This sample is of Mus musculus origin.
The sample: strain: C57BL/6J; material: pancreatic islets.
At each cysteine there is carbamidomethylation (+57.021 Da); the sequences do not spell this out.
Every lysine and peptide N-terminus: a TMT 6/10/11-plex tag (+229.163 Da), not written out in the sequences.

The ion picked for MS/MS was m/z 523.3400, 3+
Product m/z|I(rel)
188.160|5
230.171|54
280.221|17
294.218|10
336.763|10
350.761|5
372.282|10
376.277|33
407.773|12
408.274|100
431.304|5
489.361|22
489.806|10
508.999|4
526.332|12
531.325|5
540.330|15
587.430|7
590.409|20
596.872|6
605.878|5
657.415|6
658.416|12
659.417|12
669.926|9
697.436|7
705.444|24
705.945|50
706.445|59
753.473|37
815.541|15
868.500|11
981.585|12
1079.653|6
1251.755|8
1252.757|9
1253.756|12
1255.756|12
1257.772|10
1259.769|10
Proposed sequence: KLN(deam)YTLK
Reliability: 99%
Modified residues: deamidation on N3
Error: +1.8 ppm
Intensity explained: 53%
From protein: Aminopeptidase N (Anpep, P97449)
Measured neutral mass: 1566.998 Da
Fragment matches:
376.277	y1
489.361	y2
590.409	y3
753.473	y4
868.500	y5
981.585	y6
587.430	b1
294.218	b1^2+
350.761	b2^2+
815.541	b3
408.274	b3^2+
489.806	b4^2+
1079.653	b5
540.330	b5^2+
596.872	b6^2+
531.325	b5-H2O^2+
230.171	intact tag